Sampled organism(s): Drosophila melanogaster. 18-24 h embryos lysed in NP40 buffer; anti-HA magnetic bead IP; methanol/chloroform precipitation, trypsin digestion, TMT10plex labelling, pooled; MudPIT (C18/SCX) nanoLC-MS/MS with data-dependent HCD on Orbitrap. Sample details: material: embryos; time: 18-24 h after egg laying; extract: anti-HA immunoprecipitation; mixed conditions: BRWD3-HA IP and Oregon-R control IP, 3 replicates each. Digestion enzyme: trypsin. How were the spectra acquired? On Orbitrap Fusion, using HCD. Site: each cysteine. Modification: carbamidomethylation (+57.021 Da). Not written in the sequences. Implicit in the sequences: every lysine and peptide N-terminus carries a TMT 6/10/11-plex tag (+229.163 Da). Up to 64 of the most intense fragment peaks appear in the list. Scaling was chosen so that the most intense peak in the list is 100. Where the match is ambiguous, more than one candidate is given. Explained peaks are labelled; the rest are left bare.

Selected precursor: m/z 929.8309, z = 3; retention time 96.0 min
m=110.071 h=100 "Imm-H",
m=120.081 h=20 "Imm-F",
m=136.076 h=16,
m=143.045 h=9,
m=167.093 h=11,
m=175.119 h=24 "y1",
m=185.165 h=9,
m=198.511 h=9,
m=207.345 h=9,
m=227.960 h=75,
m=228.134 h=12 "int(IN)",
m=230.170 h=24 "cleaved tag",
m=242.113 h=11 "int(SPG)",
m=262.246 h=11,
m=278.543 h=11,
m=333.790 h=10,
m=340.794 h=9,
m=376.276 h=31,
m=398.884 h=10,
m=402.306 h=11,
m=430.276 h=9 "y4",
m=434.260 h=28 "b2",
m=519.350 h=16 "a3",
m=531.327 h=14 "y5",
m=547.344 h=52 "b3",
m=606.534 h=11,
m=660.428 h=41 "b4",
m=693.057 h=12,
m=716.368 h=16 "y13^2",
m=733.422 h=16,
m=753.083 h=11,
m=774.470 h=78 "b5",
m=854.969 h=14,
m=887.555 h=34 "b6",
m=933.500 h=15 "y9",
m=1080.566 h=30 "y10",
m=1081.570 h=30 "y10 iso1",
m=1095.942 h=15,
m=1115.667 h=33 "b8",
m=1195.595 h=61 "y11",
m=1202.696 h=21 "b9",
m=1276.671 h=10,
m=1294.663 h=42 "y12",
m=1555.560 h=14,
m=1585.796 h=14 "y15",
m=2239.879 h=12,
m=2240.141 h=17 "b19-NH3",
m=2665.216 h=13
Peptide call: GFLINLIDSPGHVDFSSEVTAALR - 0.99
Modified residues: only the fixed ones
Elemental formula: C123[13C]4H200N31[15N]O38
Theoretical neutral mass: 2786.4806 Da
Backbone bonds with an ion: 15 of 23
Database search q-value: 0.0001